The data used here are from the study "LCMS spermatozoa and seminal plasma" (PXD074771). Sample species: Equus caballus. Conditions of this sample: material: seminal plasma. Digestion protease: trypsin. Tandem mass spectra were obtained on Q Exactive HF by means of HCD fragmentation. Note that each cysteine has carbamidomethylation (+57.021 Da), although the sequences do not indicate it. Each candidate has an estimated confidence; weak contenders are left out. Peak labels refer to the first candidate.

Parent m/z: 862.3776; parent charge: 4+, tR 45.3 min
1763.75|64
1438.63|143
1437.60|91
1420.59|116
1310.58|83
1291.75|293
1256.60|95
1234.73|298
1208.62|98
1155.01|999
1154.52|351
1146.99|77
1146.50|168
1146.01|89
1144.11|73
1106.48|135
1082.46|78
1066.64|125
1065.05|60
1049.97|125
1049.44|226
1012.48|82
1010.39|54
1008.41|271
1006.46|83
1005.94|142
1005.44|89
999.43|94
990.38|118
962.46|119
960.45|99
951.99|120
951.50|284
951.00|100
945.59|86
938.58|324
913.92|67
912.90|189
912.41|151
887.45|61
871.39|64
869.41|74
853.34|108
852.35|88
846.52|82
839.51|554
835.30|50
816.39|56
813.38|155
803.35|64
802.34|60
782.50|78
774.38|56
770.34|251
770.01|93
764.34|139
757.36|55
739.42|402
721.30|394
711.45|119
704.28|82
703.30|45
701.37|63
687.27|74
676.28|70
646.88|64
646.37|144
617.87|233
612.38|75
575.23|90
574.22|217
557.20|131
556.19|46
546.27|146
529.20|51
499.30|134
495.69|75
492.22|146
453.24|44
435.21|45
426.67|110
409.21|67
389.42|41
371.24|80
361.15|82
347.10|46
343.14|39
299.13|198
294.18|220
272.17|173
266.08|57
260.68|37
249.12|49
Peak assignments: {"294.18": "y2 +FK", "409.21": "y3 +D", "546.27": "y4 +H", "774.38": "y6 +EV", "912.41": "y15^2", "1005.44": "y16^2 +W", "1154.52": "y19^2 +PNS", "770.01": "y19^3", "347.10": "b3 +CGE", "574.22": "b5 +NL", "721.30": "b6 +F", "852.35": "b7 +M", "1437.60": "b13", "757.36": "y6-NH3", "871.39": "y7-H2O", "1146.01": "y19-NH3^2", "557.20": "b5-NH3", "703.30": "b6-H2O", "704.28": "b6-NH3", "835.30": "b7-NH3", "1008.41": "b9-H2O", "1420.59": "b13-NH3", "299.13": "internal PNS", "361.15": "internal SWS", "770.34": "y19^3 iso1"}
Ranking:
* CGENLFMSSIPNSWSDAIQN[Ammonia-loss]WHDEVHDFK	outside chance, 25%
* CGENLFMSSIPNSWSDAIQ[Ammonia-loss]NWHDEVHDFK	outside chance, 10%
Neutral mass: 3445.481 Da